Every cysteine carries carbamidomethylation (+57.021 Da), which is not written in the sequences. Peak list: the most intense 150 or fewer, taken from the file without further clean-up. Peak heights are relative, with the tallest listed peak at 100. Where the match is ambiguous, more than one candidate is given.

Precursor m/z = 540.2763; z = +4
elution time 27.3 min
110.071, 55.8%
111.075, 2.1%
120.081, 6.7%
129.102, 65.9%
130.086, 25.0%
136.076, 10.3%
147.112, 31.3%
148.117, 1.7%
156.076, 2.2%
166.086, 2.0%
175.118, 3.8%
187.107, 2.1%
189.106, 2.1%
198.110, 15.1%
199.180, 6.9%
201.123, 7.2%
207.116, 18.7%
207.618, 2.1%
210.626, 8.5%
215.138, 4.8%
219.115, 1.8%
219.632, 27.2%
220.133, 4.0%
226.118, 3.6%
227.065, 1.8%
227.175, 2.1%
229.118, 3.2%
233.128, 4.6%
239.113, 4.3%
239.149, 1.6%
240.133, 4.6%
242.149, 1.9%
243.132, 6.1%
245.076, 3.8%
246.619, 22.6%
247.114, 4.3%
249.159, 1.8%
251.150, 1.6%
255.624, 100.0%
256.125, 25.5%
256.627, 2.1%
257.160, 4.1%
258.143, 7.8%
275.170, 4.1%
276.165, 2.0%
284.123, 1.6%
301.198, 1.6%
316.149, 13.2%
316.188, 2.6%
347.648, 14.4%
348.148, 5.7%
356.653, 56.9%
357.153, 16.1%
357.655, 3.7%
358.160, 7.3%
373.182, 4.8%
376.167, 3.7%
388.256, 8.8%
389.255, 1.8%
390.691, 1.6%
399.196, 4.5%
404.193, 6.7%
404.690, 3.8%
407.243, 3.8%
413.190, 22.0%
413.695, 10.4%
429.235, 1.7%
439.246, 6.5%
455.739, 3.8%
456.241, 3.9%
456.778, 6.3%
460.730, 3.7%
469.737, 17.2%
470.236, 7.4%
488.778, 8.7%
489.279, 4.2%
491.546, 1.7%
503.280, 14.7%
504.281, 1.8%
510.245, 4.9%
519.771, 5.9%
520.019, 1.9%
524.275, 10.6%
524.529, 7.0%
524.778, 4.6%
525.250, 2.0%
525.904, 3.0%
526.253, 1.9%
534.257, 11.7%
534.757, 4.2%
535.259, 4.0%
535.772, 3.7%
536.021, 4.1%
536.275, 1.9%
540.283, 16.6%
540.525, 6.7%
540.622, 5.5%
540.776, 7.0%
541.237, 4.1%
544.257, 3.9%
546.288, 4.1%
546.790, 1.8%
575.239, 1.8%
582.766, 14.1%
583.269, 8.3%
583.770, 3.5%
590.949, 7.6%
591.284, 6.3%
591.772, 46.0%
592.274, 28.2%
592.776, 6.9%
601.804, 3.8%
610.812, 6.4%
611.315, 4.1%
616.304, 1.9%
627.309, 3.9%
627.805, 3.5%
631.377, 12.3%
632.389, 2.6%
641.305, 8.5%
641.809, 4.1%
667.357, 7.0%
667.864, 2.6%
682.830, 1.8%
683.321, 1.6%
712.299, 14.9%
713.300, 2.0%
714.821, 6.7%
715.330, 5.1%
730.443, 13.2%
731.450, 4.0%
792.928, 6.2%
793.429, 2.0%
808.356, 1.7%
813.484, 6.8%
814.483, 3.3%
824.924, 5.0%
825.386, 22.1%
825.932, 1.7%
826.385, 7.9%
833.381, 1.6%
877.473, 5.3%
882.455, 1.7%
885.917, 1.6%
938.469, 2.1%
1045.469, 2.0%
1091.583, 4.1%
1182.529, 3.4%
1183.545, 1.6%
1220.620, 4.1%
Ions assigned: 255.62 b4^2; 129.10 y1-18; 356.65 b6^2; 110.07 immonium H; 591.77 b10^2; 147.11 y1; 592.27 b10^2 iso1; 256.13 b4^2 iso1; 130.09 y1-17; 246.62 b4-18^2; 825.39 b7; 413.19 b7^2; 469.74 b8^2; 357.15 b6^2 iso1; 198.11 b3^2; 712.30 b6; 503.28 y4; 347.65 b6-18^2; 582.77 b10-18^2; 316.15 int. SDI; 730.44 y6; 631.38 y5; 534.26 b9^2; 524.28 precursor-64^4; 413.70 b7^2 iso1; 388.26 y3; 488.78 y8^2; 641.31 b11^2; 583.27 b10-18^2 iso1; 826.39 b7 iso1; 258.14 y2-17; 590.95 b15^3; 470.24 b8^2 iso1; 358.16 int. IED; 201.12 int. DI-28; 667.36 y11^2; 524.53 precursor-64^4 iso1; 592.78 b10^2 iso2; 199.18 int. II-28; 813.48 y7-64; 404.19 b7-18^2; 714.82 b12^2; 439.25 y7^2; 610.81 y10^2; 591.28 b15^3 iso1; 456.78 y8-64^2; 792.93 y14-64^2; 243.13 int. IE; 348.15 b6-18^2 iso1; 877.47 y7; 824.92 y14^2; 510.25 b4; 215.14 int. IE-28; 373.18 int. TRD; 524.78 precursor-64^4 iso2; 247.11 b4-17^2; 239.11 b2; 489.28 y8^2 iso1; 534.76 b9^2 iso1; 257.16 y2-18; 275.17 y2; 536.02 precursor-17^4; 611.32 y10^2 iso1; 1091.58 y9; 546.29 y9^2; 641.81 b11^2 iso1; 1220.62 y10; 731.45 y6 iso1; 535.26 b9^2 iso2; 407.24 y7-64^2; 404.69 b7-18^2 iso1; 601.80 y10-18^2; 245.08 int. ED; 535.77 precursor-18^4; 357.66 b6^2 iso2; 460.73 b8-18^2; 583.77 b10-18^2 iso2; 1182.53 b10; 814.48 y7-64 iso1; 229.12 int. DI; 316.19 y5^2; 667.86 y11^2 iso1; 256.63 b4^2 iso2; 938.47 b8; 189.11 b3-18^2; 111.08 immonium H iso1; 227.18 int. II; 525.25 b9-18^2; 793.43 y14-64^2 iso1; 713.30 b6 iso1; 536.28 precursor-17^4 iso1; 242.15 int. LQ; 227.07 int. ED-18; 504.28 y4 iso1; 389.26 y3 iso1; 546.79 y9^2 iso1; 429.24 int. SDII; 148.12 y1 iso1; 808.36 b7-17; 885.92 b15^2
Sequence: HTRDSDIIEDVM[Oxidation]VKDLQK, 0.99
Mods: oxidation on M12
Elemental formula: C90H152N26O33S
Precursor error: +1.2 ppm
Backbone bonds with an ion: 15 of 17
Protein match: Endonuclease domain-containing 1 protein (ENDOD1, O94919)
Species: Homo sapiens

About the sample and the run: The analysed material came from Homo sapiens. Peptides were fragmented with HCD.